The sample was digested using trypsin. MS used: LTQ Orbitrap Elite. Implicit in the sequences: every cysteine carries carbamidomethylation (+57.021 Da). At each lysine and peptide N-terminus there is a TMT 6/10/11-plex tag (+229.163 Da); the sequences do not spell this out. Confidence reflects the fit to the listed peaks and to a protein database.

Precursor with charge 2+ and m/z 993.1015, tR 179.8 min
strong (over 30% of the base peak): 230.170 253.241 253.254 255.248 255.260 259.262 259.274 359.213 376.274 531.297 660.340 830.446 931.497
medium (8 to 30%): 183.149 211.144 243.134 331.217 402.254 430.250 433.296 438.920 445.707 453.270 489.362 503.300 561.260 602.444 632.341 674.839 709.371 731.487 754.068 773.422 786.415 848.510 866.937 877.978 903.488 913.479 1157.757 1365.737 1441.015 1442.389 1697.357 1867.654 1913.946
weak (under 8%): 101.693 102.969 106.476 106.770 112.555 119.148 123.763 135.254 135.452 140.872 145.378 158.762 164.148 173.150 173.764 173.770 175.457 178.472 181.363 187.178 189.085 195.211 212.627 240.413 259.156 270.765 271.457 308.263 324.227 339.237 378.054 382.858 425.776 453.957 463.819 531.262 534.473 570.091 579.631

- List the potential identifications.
  EATEIGTPLIELLK
Probability correct: 0.99

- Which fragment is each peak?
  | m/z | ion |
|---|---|
| 230.170 | tag ion |
| 324.227 | int(PLI) |
| 331.217 | a1 |
| 359.213 | b1 |
| 376.274 | y1 |
| 402.254 | a2 |
| 430.250 | b2 |
| 453.270 | int(PLIE) |
| 489.362 | y2 |
| 503.300 | a3 |
| 531.297 | b3 |
| 602.444 | y3 |
| 632.341 | a4 |
| 660.340 | b4 |
| 731.487 | y4 |
| 773.422 | b5 |
| 830.446 | b6 |
| 913.479 | b7-18 |
| 931.497 | b7 |
| 1365.737 | b11-18 |

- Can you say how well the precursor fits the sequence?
  By calculation the m/z is 993.1004, which means an error of +1.1 ppm.